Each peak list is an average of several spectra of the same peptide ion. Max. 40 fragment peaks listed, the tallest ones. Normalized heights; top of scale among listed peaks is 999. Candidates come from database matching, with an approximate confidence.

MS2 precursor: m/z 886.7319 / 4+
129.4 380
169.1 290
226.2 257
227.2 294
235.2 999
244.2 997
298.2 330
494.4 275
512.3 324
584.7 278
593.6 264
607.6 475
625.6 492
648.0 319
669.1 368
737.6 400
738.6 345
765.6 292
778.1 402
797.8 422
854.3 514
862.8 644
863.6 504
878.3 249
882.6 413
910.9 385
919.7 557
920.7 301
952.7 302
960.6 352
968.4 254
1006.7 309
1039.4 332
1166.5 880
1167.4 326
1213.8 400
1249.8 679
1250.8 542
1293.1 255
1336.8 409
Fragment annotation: 244.2 (y2); 737.6 (y7); 952.7 (y9); 1249.8 (y12); 625.6 (y12 2+); 1336.8 (y13); 669.1 (y13 2+); 854.3 (y17 2+); 910.9 (y18 2+); 968.4 (y19 2+); 1166.5 (y23 2+); 778.1 (y23 3+); 1293.1 (y26 2+); 235.2 (b2); 960.6 (b9); 1213.8 (b12); 919.7 (b18 2+); 226.2 (y2-H2O); 227.2 (y2-NH3); 607.6 (b12 2+ or y18 3+); 882.6 (precursor-H2O 4+); 1250.8 (y12 isotope)
Rank 1: HPGQESKPVPGVPEAVDLLGSLSPAESKPTPVVPK
Confidence in the match: 0.90
Other contenders: none
Formula: C159H259N41O50; Order taken from the database: H1-P2, G3-V9, P10-V12, P13-V16, L19-L22, P24-E26, S27-K28, P29-V33, P34-K35

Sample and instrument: Species of origin: Zea mays. Peptides were fragmented with HCD. Fragment m/z values are accurate only to about 0.5.